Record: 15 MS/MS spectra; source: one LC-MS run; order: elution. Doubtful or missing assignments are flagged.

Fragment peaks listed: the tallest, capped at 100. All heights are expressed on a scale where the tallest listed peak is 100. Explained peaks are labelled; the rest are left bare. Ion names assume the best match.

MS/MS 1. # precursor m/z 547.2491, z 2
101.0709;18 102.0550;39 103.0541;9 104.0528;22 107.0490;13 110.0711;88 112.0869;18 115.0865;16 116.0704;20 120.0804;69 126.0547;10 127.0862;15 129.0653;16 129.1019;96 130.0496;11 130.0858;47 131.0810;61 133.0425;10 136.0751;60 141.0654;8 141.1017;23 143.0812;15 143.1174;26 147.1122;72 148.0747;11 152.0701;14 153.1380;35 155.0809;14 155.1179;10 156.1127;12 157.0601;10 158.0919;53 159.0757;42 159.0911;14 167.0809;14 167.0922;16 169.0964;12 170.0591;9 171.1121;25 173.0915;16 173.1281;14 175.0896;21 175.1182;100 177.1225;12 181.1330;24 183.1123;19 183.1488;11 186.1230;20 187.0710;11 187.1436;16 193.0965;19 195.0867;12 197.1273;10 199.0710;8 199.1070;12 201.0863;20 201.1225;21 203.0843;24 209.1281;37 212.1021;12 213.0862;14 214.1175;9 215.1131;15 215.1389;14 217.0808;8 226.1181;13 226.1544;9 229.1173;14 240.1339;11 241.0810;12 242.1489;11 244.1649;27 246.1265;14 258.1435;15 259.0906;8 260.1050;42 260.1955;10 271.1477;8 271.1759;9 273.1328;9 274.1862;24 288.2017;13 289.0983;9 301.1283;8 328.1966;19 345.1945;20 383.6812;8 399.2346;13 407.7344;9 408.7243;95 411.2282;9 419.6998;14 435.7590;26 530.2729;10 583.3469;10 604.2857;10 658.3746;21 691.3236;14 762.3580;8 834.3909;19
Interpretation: unknown

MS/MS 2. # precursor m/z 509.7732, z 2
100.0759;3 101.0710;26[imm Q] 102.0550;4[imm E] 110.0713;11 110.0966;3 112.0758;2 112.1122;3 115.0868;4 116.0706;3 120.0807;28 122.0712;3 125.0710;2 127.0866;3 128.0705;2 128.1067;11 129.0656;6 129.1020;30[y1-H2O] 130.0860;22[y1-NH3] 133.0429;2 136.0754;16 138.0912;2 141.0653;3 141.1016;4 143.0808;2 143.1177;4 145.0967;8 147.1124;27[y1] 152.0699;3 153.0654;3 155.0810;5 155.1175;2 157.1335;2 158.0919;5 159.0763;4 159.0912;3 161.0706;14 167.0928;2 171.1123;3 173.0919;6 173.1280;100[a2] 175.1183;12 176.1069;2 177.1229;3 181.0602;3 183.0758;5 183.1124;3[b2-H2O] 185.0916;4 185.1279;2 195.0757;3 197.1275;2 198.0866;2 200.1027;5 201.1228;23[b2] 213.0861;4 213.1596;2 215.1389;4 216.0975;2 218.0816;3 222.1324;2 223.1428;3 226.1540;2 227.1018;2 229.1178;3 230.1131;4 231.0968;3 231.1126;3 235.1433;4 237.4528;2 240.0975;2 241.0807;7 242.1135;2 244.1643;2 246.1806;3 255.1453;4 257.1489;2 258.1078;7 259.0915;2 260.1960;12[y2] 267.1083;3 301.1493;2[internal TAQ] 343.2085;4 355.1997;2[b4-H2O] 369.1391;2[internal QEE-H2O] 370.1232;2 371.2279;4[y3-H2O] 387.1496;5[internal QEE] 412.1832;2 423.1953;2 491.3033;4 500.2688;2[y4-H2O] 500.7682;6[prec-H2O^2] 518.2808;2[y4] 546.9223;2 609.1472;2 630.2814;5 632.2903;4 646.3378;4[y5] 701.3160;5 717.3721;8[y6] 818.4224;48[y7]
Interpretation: TVTAQEELK, 90%

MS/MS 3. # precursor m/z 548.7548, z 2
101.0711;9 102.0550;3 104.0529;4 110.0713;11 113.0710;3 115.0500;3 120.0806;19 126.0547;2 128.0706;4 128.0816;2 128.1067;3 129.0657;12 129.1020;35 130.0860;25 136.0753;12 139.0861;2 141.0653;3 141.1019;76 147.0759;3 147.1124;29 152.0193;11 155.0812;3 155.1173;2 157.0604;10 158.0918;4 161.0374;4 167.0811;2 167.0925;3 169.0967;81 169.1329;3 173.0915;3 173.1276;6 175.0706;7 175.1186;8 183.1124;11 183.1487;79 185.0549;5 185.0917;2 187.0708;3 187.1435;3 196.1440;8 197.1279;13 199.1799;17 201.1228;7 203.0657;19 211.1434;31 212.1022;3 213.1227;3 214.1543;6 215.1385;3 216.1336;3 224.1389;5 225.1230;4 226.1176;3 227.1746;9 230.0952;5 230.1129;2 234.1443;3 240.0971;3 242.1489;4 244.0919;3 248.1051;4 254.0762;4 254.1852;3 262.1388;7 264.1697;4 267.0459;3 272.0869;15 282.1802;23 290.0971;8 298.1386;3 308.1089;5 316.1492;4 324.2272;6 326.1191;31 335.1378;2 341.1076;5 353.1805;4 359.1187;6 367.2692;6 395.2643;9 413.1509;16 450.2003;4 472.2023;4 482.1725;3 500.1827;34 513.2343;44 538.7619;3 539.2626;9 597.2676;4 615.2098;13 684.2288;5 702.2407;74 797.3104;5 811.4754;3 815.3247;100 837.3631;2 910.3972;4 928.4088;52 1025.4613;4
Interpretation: none found

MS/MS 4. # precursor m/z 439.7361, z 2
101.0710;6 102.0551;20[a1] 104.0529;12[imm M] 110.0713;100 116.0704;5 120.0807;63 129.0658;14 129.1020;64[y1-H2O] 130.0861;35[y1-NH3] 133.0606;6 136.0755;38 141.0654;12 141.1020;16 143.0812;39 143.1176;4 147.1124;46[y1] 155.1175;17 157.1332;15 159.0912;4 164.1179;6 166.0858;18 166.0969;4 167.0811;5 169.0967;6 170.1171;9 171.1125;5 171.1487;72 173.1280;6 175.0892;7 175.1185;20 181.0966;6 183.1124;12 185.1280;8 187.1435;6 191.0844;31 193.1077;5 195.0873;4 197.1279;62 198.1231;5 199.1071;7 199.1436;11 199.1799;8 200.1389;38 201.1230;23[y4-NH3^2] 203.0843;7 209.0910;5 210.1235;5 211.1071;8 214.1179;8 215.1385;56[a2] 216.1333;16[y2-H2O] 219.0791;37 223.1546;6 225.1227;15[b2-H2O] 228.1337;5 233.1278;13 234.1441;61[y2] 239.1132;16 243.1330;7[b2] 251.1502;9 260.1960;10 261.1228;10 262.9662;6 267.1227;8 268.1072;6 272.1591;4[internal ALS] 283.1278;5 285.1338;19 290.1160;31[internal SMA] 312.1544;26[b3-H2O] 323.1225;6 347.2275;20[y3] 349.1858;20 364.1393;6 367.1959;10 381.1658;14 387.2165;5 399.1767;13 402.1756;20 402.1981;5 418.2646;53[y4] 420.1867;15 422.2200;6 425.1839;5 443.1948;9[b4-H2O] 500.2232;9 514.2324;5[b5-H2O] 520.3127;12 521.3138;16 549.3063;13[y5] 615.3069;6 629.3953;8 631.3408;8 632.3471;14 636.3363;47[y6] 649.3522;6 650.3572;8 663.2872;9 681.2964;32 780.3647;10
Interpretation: ELSMALSK, 98%

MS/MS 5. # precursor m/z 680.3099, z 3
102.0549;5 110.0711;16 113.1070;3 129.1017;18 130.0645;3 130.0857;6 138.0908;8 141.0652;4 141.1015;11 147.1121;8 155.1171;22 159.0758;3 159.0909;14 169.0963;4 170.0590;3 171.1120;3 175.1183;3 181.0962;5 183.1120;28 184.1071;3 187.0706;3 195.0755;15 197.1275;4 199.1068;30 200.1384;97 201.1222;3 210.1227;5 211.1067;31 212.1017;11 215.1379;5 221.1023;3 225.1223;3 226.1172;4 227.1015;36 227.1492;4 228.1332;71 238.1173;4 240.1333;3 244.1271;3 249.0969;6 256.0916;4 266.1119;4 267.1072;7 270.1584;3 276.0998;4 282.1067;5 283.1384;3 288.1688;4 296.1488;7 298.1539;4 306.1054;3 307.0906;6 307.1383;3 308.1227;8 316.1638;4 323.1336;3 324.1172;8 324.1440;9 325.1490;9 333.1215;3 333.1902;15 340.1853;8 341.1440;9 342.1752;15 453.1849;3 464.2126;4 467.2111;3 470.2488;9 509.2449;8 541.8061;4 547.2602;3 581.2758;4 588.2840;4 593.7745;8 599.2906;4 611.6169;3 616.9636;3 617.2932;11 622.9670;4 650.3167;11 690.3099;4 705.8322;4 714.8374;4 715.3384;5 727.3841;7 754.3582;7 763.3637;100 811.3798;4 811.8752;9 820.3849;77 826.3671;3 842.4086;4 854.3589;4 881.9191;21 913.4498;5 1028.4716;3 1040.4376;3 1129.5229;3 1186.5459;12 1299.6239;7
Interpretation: none found

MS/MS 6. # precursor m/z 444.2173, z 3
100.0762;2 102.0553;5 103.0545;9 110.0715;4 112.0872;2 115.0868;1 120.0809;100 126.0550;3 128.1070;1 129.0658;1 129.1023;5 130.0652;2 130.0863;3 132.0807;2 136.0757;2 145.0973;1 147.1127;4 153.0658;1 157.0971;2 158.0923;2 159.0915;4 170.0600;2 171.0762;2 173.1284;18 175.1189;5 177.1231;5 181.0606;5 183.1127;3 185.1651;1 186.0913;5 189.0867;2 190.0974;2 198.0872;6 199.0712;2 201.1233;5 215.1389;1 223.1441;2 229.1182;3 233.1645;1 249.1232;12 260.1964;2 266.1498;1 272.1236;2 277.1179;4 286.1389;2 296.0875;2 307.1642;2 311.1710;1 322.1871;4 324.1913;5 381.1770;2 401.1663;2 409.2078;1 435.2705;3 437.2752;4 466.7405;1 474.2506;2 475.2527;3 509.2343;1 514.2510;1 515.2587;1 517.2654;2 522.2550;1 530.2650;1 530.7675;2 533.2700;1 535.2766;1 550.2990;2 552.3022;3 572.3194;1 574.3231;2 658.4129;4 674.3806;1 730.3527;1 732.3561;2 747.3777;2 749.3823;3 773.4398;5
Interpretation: no confident match

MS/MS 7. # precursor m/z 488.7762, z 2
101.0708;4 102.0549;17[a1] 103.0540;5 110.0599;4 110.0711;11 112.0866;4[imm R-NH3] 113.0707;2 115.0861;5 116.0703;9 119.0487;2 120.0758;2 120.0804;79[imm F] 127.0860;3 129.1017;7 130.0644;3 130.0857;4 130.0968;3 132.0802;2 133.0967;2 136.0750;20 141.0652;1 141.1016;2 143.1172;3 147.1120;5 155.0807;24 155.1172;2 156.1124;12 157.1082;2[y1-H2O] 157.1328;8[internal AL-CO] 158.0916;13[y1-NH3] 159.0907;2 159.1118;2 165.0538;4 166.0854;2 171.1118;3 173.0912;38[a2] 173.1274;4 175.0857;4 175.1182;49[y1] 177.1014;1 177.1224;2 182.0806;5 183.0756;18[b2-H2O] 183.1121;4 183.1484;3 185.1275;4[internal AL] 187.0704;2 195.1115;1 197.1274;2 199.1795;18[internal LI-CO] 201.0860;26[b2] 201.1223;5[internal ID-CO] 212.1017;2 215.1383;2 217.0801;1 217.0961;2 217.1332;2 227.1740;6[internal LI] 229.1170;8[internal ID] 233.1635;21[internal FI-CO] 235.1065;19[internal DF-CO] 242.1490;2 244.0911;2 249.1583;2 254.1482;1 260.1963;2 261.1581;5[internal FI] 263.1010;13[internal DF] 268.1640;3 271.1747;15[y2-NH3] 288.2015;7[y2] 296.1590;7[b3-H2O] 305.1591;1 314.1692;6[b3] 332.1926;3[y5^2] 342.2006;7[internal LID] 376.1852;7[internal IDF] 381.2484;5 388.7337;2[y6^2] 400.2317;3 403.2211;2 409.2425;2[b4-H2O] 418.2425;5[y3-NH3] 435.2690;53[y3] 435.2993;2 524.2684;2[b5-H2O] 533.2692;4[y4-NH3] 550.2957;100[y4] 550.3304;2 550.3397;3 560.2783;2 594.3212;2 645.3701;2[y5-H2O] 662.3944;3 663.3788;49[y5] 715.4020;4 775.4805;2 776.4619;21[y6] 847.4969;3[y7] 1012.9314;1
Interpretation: EALIDFIR, 98%

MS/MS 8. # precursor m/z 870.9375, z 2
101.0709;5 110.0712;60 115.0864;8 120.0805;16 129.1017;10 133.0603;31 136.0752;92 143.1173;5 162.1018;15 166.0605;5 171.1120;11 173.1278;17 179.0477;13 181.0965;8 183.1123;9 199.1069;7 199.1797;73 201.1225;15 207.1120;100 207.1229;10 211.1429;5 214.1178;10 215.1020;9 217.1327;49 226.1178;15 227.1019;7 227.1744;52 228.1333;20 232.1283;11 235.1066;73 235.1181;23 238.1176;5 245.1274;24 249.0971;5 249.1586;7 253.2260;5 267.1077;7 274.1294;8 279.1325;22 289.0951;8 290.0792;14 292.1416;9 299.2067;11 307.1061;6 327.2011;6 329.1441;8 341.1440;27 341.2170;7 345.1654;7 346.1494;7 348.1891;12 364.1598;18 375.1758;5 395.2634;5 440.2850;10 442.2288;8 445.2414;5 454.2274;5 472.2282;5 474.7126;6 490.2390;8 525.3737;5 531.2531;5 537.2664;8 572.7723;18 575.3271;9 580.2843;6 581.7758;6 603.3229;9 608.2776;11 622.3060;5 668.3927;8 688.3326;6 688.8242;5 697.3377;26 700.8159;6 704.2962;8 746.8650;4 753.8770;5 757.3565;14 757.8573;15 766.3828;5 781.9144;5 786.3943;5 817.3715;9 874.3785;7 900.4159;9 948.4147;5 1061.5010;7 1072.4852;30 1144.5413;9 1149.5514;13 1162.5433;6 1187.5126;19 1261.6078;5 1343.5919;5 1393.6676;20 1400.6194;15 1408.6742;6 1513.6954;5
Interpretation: unknown

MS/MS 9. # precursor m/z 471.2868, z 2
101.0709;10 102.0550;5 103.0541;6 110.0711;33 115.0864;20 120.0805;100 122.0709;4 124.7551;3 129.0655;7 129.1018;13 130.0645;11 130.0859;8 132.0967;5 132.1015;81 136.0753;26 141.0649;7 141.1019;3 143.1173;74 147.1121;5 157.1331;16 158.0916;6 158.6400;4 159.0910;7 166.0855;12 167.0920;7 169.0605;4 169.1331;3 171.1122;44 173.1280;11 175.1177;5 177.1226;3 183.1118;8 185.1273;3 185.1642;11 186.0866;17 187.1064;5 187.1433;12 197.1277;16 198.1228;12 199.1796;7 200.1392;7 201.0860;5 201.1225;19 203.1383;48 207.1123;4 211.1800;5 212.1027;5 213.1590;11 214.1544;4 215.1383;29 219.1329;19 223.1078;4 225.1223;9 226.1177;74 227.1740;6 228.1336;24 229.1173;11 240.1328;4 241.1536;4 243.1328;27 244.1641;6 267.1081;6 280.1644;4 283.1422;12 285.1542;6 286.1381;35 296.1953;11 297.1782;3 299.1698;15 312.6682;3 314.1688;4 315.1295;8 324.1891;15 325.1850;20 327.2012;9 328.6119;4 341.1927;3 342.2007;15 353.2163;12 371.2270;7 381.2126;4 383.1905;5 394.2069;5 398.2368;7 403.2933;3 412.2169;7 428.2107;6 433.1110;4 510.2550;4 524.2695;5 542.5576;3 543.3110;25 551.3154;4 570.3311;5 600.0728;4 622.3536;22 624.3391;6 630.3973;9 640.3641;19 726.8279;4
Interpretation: no confident match

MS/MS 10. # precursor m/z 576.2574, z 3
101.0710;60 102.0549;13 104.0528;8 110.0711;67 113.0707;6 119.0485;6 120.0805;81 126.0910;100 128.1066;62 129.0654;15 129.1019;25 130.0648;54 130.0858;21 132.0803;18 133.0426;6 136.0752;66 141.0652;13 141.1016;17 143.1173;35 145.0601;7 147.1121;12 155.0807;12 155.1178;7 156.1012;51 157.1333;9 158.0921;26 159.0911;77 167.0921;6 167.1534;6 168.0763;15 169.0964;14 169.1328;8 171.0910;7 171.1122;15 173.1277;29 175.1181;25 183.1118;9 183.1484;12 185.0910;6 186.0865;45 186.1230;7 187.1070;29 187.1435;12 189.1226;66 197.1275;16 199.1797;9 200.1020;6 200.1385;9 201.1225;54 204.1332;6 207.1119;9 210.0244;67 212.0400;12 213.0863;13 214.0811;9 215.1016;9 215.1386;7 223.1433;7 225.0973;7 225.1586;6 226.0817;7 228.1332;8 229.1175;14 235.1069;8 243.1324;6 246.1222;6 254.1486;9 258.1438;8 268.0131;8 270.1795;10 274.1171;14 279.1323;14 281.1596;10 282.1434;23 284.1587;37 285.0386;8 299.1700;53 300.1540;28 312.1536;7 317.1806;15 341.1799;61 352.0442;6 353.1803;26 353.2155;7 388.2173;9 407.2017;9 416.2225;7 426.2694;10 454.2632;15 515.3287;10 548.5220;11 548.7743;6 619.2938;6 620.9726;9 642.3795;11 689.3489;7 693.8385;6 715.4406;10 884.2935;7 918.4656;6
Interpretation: no peptide assigned

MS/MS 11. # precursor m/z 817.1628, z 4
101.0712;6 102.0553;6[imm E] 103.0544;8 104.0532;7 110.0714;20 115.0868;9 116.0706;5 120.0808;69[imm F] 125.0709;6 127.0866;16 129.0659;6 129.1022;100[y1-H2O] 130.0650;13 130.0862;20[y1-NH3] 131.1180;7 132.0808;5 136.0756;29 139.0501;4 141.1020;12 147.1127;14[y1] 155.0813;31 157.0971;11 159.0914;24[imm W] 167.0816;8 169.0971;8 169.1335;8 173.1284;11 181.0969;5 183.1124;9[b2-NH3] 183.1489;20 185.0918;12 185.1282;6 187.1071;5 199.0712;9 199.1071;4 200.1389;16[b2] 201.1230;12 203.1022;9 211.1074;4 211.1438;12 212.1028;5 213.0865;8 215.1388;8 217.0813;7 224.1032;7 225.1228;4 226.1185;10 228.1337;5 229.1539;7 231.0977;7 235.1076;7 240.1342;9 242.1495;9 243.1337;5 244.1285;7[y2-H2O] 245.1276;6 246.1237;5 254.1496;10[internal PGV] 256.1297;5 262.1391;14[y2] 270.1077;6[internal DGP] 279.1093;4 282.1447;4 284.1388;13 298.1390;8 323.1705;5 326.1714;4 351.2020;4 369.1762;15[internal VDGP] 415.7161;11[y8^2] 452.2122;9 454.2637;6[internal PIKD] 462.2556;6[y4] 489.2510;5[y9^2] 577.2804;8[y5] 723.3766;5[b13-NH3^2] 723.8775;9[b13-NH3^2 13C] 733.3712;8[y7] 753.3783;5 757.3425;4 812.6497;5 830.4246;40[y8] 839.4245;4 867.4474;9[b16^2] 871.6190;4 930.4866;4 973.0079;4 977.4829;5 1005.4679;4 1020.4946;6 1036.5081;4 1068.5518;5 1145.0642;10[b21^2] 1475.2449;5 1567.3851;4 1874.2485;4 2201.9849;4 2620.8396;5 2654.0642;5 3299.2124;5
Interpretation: AKPIKDPDSPWINVDGPLTEDFPGVDTVDK, 90%

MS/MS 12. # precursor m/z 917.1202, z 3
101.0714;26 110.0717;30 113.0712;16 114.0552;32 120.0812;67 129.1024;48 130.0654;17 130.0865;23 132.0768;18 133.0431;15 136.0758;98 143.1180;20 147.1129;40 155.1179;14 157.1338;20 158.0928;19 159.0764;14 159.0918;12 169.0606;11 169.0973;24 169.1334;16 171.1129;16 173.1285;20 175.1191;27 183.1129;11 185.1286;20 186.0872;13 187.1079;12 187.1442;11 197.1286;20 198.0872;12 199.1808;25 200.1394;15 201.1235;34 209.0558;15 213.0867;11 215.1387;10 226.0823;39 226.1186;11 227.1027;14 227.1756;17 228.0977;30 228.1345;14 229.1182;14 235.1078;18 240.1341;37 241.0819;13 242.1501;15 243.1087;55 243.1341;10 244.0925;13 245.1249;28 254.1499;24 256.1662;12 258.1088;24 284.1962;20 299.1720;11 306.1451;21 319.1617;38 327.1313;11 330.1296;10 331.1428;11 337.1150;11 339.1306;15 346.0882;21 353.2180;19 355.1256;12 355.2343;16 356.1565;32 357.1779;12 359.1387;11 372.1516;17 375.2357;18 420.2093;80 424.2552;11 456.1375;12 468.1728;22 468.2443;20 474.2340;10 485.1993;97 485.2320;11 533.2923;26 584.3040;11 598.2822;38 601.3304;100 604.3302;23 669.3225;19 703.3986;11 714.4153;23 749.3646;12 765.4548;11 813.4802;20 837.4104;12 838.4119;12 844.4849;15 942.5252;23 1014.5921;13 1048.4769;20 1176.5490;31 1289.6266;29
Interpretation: no confident match

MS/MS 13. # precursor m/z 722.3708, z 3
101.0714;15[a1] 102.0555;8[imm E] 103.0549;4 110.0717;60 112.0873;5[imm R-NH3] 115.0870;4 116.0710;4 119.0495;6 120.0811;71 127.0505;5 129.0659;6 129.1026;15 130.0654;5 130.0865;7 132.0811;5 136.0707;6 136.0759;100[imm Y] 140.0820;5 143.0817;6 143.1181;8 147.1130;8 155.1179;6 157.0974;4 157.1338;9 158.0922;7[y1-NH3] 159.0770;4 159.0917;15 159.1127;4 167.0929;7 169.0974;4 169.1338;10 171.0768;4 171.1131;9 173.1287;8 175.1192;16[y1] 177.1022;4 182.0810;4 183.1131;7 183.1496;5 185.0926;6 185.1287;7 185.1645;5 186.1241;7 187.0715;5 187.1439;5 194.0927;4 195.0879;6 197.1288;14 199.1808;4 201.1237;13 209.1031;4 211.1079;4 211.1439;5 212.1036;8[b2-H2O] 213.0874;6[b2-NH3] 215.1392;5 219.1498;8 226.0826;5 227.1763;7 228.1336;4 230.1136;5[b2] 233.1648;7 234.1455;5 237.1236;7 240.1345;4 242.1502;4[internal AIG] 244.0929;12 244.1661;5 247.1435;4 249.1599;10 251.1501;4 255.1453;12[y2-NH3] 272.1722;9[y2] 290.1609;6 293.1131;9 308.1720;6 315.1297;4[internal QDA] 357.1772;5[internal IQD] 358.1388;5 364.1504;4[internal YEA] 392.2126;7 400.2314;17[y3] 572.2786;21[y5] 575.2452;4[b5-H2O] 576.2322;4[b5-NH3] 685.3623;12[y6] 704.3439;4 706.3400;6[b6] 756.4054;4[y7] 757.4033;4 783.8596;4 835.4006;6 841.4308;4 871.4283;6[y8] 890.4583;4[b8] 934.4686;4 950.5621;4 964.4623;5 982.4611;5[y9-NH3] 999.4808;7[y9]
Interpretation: QTYEAILAYIQDAIGDQPR, 98%

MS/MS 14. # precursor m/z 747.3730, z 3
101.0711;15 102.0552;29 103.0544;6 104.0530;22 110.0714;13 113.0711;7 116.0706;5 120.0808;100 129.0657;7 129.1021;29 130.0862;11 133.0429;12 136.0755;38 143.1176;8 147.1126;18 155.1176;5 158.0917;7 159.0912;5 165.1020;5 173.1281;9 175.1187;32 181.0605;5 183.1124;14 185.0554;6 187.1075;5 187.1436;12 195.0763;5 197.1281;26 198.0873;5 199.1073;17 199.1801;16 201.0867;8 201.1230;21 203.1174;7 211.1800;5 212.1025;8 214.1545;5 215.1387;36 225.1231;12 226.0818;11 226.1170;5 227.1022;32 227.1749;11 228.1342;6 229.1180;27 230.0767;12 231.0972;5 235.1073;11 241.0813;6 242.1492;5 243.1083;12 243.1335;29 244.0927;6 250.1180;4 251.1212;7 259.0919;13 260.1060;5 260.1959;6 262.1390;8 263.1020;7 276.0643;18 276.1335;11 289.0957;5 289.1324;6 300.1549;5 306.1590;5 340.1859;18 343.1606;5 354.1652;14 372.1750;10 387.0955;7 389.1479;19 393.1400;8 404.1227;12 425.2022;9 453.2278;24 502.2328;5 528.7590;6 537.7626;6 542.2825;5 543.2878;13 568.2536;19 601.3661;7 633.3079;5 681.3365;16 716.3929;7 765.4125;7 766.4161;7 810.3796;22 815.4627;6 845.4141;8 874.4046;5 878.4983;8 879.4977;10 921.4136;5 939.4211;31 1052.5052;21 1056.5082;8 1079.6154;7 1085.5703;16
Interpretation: none found

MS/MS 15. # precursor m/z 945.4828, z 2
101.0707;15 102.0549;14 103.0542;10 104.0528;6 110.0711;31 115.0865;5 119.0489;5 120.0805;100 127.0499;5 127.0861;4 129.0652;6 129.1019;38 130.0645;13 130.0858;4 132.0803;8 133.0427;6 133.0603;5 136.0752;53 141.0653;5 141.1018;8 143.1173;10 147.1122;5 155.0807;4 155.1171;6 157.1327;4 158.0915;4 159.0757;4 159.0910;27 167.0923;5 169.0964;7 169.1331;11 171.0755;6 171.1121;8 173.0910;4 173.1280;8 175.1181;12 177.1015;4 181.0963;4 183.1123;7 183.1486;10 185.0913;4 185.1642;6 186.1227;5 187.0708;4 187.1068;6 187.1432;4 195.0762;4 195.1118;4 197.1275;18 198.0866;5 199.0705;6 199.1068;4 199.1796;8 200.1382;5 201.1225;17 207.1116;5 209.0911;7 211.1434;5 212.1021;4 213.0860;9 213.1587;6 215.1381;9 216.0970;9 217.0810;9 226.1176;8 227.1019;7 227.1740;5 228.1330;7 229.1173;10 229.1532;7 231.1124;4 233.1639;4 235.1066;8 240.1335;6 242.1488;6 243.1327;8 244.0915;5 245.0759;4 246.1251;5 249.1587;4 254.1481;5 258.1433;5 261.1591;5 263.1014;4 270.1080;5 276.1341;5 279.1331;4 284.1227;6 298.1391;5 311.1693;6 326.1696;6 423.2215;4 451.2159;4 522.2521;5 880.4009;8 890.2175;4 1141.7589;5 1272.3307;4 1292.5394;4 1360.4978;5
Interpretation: unidentified

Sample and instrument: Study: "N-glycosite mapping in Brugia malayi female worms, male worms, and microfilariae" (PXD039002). Taxonomy: Brugia malayi. Conditions of this sample: material: microfilariae; time: microfilariae; treatment: PNGase F deglycosylation in 18O water; extract: total tryptic peptides (no enrichment). Protease for the digest: trypsin. How were the spectra acquired? On Q Exactive, using HCD.